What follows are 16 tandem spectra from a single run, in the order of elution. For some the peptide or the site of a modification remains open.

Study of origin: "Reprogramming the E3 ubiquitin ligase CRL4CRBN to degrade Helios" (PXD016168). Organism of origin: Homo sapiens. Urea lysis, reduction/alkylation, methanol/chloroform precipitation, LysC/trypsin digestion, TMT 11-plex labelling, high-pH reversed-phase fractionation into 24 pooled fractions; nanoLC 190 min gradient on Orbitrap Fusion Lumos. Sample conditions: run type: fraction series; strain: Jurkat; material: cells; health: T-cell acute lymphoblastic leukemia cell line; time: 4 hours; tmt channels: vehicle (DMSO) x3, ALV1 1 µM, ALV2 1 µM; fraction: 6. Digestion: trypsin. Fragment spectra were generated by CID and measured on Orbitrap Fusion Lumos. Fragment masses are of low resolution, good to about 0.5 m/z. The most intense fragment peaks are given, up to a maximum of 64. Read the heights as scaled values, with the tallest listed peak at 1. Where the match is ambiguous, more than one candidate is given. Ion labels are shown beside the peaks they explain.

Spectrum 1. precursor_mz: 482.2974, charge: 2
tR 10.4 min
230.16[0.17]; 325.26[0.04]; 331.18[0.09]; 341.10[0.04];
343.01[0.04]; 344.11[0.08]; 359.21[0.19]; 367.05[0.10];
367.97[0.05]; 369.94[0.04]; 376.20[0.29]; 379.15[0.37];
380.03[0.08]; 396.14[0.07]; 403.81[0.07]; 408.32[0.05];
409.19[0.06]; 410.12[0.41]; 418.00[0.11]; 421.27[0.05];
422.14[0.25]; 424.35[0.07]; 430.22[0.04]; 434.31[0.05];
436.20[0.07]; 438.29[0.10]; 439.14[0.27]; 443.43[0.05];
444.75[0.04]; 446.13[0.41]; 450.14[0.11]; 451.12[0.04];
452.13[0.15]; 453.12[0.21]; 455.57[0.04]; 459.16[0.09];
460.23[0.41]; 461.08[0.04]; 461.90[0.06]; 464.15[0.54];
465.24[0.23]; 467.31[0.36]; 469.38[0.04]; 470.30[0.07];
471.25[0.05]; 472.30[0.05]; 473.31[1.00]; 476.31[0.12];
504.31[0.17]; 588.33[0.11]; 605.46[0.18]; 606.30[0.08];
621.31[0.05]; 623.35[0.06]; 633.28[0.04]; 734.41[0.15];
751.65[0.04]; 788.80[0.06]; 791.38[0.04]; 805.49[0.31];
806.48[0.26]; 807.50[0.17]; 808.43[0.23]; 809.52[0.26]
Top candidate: no peptide assigned
Precursor neutral mass: 962.580 Da

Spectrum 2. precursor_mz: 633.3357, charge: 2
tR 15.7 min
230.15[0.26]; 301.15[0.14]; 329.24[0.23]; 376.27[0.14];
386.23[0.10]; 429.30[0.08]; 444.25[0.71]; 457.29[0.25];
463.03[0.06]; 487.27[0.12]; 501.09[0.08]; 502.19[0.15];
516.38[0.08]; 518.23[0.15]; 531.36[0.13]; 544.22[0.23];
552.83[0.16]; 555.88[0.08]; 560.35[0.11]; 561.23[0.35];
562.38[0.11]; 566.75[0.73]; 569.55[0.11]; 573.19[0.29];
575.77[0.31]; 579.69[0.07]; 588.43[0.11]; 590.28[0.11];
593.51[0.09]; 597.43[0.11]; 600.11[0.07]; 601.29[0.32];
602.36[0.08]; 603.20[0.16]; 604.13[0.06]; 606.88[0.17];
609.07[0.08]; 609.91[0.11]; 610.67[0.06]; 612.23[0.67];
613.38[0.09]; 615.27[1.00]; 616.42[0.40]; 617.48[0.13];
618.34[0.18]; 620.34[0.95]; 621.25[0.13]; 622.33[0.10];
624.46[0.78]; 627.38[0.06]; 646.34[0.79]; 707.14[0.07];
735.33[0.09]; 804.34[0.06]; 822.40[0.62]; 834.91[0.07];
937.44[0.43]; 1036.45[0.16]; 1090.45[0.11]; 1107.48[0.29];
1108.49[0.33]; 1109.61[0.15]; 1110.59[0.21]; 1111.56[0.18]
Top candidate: no confident match
Precursor neutral mass: 1264.657 Da

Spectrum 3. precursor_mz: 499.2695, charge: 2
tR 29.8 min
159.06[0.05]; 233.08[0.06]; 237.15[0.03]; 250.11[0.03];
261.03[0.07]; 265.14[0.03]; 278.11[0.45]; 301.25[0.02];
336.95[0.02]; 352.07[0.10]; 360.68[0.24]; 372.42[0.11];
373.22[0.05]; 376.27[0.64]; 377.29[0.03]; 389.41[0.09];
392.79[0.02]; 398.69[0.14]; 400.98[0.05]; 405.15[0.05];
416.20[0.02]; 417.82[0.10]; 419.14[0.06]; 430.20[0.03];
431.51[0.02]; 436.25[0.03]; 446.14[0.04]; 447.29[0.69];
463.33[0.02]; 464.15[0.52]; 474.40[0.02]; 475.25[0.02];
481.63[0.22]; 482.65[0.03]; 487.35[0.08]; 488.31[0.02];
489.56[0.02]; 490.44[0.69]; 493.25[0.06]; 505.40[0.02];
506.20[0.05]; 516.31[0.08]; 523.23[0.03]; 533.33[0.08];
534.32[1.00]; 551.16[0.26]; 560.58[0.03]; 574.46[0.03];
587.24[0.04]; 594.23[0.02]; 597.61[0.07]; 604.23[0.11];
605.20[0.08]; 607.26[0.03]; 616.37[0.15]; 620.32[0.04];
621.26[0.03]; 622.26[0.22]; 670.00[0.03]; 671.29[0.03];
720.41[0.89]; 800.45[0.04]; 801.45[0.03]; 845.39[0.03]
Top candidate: unknown
Precursor neutral mass: 996.524 Da

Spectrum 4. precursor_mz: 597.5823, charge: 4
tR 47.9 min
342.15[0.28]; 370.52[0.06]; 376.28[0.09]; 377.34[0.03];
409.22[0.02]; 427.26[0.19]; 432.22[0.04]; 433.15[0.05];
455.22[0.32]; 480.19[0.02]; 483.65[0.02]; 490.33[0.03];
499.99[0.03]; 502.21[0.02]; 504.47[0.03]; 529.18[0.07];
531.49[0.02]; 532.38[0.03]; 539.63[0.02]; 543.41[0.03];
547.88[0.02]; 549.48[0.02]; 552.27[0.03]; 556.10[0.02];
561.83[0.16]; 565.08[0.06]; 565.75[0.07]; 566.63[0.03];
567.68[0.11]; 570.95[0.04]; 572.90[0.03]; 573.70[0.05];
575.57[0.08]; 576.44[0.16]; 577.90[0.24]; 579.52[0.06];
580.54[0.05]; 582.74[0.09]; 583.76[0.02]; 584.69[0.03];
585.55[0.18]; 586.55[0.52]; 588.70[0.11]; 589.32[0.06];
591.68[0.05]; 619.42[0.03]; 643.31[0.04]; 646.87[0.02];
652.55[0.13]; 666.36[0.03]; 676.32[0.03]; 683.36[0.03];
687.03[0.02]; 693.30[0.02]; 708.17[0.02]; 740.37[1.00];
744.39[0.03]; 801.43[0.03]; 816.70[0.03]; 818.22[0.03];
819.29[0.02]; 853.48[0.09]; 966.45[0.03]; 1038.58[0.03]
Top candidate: unidentified
Precursor neutral mass: 2386.300 Da

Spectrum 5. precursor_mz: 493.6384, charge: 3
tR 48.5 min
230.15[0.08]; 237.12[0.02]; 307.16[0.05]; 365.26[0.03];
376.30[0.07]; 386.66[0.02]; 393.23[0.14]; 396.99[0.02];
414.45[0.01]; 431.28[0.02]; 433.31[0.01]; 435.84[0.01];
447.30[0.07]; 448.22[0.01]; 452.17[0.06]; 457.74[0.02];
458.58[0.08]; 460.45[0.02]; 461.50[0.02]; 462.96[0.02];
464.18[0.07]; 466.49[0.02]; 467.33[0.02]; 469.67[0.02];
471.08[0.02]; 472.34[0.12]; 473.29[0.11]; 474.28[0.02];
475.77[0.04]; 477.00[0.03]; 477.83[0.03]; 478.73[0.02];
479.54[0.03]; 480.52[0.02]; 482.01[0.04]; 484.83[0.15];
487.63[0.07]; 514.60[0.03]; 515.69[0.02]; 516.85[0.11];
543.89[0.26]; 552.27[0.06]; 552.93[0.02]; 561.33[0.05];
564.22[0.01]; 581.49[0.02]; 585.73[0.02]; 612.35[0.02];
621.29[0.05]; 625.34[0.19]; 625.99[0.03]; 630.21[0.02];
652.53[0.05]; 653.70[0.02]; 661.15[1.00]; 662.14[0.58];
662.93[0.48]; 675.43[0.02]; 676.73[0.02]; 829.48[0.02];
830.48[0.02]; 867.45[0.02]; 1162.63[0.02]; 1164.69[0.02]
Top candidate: no confident match
Precursor neutral mass: 1477.893 Da

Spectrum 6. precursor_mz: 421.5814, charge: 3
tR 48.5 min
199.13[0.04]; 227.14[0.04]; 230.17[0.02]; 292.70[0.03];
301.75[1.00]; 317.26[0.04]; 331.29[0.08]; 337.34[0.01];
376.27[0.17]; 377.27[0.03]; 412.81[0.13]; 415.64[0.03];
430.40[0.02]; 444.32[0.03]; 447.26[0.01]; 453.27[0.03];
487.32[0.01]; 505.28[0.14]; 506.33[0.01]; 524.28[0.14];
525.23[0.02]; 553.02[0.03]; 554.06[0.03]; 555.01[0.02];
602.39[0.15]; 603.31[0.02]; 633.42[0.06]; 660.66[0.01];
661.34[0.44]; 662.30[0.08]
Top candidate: unassigned
Precursor neutral mass: 1261.722 Da

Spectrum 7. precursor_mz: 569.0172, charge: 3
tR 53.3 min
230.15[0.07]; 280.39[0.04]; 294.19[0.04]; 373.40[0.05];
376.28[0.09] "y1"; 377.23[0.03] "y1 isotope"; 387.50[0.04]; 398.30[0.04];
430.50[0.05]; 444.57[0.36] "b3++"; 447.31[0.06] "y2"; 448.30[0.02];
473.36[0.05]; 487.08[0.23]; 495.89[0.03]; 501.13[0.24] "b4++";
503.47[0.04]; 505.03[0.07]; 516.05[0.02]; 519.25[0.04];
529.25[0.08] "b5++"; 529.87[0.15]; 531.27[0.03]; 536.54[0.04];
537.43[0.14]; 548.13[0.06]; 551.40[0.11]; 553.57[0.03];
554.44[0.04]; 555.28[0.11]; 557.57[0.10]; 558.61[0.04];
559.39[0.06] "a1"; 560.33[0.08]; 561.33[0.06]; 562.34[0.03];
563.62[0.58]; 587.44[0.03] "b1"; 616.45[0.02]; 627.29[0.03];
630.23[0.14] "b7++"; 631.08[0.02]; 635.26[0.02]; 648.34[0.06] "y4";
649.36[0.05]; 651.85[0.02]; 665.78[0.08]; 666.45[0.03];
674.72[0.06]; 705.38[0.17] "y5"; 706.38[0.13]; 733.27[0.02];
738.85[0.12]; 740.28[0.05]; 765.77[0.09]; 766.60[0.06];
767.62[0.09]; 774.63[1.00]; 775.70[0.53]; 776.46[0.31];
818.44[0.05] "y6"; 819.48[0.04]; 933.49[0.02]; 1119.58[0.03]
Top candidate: [+229.1629]-K[+229.1629]WNLGSNAK[+229.1629] - 0.98
Modified residues: a TMT 6/10/11-plex tag on the N-terminus, a TMT 6/10/11-plex tag on K1 and a TMT 6/10/11-plex tag on K9; Bonds covered: 6 of 8; Precursor neutral mass: 1704.030 Da

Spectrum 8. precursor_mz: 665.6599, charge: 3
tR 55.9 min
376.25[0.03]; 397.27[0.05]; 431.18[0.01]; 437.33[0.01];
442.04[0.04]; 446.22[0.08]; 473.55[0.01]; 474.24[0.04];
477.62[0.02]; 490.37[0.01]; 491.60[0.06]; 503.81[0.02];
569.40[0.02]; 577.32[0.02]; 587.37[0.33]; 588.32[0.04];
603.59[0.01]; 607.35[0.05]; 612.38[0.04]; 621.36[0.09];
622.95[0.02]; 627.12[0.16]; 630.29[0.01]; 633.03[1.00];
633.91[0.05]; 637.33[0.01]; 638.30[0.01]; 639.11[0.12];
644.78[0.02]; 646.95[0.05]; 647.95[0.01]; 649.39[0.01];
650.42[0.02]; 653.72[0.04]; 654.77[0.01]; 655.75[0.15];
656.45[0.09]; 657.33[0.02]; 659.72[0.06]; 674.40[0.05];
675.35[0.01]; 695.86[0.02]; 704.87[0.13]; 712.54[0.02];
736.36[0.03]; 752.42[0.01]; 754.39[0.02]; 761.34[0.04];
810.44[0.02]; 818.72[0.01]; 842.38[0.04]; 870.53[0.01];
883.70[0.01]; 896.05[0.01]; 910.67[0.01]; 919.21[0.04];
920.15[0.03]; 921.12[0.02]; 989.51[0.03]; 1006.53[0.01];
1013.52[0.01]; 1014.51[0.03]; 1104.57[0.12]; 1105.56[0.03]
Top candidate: none found
Precursor neutral mass: 1993.958 Da

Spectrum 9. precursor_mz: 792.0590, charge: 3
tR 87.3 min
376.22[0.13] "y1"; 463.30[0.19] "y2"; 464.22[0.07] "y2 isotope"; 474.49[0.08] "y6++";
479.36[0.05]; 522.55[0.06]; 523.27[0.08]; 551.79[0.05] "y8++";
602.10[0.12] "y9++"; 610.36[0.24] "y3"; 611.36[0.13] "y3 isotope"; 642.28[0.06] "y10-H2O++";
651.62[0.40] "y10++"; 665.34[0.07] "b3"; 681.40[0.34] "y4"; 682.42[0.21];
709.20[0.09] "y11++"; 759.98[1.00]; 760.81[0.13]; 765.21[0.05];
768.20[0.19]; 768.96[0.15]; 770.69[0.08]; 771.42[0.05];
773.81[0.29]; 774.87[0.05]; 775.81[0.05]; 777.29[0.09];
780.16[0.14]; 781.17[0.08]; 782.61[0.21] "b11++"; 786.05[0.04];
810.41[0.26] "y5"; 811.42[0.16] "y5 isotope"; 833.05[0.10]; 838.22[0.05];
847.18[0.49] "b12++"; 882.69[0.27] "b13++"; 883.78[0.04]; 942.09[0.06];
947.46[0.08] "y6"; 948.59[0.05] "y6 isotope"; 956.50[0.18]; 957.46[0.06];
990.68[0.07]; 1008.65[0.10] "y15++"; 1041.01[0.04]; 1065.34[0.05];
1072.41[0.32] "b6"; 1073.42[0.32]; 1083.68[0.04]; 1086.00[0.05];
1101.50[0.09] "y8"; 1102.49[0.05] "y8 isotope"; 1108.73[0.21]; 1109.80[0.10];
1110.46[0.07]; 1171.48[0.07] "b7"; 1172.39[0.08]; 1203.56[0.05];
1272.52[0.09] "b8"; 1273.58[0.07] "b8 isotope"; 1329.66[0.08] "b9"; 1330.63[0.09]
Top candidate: [+229.1629]-QFC[+57.0215]YEDVTGPHEAFSK[+229.1629] as its M+1 isotope - 0.90
Modified residues: a TMT 6/10/11-plex tag on the N-terminus, carbamidomethylation on C3 and a TMT 6/10/11-plex tag on K16; Bonds covered: 13 of 15; Precursor neutral mass: 2373.155 Da (M+1 peak)

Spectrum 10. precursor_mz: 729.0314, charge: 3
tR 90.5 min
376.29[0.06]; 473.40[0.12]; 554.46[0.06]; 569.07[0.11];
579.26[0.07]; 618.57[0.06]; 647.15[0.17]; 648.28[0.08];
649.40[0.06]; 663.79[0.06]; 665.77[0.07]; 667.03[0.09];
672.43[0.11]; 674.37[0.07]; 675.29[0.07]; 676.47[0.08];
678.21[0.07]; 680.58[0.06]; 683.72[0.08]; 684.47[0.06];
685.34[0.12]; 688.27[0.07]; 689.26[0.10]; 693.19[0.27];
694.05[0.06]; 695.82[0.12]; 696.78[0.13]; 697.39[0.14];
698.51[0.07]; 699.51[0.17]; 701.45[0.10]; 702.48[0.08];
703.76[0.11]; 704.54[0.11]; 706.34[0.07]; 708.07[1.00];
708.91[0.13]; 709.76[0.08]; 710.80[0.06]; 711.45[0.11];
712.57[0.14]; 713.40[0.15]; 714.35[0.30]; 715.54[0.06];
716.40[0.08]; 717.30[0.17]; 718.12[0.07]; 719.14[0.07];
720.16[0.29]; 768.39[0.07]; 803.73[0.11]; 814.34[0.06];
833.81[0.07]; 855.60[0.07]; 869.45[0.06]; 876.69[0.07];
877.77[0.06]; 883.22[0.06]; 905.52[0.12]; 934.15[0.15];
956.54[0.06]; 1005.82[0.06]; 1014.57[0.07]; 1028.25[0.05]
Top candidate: unknown
Precursor neutral mass: 2184.072 Da

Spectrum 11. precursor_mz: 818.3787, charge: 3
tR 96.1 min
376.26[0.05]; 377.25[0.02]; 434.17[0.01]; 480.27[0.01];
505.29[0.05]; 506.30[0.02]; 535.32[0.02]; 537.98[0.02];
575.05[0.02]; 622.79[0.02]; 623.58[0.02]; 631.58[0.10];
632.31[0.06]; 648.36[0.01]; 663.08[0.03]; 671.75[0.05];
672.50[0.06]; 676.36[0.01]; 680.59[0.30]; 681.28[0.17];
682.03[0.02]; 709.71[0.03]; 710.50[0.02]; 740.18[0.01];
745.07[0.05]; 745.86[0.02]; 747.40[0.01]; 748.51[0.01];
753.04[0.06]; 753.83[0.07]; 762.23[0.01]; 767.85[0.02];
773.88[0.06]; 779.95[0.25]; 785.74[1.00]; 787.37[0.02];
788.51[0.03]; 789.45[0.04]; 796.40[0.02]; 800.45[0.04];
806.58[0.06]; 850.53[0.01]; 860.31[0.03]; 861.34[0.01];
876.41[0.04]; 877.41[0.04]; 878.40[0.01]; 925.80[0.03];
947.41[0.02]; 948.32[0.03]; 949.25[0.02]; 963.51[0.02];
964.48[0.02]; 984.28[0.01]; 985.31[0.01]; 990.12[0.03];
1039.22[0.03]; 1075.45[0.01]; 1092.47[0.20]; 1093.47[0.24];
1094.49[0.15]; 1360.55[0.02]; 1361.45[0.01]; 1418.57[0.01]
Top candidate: unidentified
Precursor neutral mass: 2452.114 Da

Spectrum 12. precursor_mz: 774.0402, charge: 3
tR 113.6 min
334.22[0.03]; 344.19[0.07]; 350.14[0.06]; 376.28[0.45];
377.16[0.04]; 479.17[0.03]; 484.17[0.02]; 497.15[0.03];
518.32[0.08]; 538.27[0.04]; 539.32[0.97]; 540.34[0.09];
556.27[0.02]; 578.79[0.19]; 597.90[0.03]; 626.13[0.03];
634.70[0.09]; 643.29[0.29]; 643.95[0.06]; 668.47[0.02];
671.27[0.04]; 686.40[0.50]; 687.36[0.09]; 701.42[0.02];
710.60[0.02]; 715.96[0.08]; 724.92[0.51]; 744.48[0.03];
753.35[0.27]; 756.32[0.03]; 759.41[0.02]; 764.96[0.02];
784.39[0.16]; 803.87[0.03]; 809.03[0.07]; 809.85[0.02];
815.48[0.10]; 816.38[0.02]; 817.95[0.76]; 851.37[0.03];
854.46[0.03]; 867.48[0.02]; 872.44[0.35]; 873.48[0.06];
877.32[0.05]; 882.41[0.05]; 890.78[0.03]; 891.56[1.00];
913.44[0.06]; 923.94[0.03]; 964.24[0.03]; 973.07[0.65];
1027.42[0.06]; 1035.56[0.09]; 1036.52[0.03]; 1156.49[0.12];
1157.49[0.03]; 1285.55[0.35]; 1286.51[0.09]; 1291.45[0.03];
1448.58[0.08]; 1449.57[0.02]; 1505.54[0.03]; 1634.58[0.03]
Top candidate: unidentified
Precursor neutral mass: 2319.099 Da

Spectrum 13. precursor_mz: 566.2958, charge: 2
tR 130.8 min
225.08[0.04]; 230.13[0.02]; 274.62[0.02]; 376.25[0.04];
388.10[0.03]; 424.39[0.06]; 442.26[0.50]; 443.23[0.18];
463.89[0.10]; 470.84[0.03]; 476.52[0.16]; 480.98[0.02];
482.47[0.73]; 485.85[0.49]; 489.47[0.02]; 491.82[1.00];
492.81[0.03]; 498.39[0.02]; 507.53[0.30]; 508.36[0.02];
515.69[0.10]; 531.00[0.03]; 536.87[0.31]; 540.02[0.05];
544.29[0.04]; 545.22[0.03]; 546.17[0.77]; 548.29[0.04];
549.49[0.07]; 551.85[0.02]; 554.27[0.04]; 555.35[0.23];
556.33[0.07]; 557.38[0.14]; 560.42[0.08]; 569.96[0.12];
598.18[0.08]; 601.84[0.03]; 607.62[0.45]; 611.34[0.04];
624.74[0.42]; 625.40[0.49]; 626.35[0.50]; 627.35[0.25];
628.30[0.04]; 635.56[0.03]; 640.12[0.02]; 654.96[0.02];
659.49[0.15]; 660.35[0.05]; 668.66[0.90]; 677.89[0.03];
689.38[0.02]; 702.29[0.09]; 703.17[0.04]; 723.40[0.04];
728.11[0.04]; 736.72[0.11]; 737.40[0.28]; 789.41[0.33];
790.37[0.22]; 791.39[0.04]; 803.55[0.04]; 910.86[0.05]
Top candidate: unidentified
Precursor neutral mass: 1130.577 Da

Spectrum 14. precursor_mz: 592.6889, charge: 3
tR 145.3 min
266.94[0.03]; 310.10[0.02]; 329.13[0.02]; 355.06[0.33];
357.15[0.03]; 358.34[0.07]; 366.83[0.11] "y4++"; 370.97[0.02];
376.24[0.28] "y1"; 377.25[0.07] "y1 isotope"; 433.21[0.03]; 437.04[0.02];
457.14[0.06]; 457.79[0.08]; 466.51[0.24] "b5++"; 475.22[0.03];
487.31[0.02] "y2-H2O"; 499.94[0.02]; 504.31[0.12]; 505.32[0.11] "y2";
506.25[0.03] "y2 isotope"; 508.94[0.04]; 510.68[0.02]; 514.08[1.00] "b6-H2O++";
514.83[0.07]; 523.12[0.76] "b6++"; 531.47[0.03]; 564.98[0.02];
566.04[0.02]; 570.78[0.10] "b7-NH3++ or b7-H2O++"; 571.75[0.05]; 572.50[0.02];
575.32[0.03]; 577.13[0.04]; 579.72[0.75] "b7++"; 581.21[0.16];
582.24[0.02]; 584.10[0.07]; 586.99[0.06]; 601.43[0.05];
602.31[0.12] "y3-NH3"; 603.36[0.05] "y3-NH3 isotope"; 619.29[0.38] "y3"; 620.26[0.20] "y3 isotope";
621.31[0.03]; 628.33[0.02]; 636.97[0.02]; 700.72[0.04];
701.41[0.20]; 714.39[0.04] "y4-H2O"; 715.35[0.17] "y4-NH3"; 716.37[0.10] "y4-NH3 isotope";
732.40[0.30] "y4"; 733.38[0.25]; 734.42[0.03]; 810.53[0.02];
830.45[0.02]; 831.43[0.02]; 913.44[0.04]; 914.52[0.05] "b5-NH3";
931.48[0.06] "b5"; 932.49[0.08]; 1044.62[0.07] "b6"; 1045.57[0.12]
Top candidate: [+229.1629]-RRLM[+15.9949]ELLNEK[+229.1629] - 0.55; else another sequence or form - 0.45
Precursor neutral mass: 1775.045 Da

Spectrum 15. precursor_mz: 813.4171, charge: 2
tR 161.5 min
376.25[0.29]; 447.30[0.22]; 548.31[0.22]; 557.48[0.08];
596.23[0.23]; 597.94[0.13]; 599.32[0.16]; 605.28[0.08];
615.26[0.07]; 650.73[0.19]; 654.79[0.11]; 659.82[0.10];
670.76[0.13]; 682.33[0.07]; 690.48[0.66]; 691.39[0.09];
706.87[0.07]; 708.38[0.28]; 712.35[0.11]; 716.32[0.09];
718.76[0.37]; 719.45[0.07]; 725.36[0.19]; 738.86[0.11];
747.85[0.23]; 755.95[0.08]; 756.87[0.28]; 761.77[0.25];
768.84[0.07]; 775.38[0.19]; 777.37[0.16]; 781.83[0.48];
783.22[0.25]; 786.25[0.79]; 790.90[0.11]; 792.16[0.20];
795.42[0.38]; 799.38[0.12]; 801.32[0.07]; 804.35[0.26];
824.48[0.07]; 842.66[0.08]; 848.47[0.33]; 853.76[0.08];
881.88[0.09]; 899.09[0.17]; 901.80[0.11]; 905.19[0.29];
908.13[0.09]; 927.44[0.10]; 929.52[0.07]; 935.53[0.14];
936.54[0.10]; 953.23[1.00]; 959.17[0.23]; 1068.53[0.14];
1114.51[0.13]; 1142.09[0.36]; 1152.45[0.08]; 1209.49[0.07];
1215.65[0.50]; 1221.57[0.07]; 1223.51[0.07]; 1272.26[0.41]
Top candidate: unidentified
Precursor neutral mass: 1624.820 Da

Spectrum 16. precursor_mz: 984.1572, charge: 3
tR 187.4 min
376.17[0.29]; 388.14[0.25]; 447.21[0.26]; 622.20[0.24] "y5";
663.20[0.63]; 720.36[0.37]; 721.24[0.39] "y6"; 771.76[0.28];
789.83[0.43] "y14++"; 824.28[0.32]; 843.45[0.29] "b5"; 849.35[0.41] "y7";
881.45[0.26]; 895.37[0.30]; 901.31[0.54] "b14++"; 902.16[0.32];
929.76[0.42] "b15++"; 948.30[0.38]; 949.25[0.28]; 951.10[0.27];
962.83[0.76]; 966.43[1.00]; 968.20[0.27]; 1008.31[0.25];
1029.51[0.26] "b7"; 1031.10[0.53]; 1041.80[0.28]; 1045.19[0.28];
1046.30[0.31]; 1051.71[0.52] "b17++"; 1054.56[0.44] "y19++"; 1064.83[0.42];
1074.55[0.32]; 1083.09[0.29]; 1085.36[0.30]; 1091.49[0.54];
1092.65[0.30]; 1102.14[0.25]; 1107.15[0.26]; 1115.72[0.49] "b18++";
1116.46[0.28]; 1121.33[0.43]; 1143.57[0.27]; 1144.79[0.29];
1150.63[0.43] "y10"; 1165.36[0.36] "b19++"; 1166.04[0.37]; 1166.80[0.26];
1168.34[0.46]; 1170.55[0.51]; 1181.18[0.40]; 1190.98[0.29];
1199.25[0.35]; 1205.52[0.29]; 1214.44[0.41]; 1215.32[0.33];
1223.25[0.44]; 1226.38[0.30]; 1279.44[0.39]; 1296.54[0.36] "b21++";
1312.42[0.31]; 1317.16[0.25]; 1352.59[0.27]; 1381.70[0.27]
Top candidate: [+229.1629]-LHVTYEGTIEENGQGMLQVDFANR - 0.85; else another sequence or form - 0.15
Modified residues: a TMT 6/10/11-plex tag on the N-terminus; Bonds covered: 9 of 23; Precursor neutral mass: 2949.450 Da